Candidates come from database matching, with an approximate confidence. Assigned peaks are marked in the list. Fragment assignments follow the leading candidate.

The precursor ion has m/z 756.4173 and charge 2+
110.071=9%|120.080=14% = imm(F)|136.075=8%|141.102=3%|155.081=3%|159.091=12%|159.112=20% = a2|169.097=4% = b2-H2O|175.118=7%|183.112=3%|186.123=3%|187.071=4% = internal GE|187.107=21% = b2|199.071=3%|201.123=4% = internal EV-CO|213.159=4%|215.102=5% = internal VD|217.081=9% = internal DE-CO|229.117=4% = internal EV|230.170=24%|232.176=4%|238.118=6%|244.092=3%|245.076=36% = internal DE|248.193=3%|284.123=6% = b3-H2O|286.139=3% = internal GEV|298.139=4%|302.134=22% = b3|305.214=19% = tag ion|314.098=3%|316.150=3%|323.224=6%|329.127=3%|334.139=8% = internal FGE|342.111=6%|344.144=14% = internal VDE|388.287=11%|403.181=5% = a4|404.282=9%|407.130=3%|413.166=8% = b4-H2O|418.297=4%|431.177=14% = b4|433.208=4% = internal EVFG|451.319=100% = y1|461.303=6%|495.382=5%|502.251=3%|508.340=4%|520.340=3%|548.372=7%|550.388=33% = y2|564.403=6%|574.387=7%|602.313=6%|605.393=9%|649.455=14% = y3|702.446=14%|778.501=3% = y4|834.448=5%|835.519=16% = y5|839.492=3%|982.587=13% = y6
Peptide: SVDEVFGEVVK(tmtpro)
Probability correct: 99%
PTMs: a TMTpro tag on K11
Error: -0.2 ppm
Explained intensity: 64%
Backbone bonds with an ion: 9 of 10
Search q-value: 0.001
Neutral mass: 1510.820 Da
Order not shown by the fragments: S1-V2

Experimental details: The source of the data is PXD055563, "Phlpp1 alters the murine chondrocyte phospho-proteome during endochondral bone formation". organism=Mus musculus. Recorded for this sample: material: chondrocytes; extract: total protein (unenriched); fraction: 04. The protease used was trypsin. Instrument for these spectra: Orbitrap Fusion Lumos.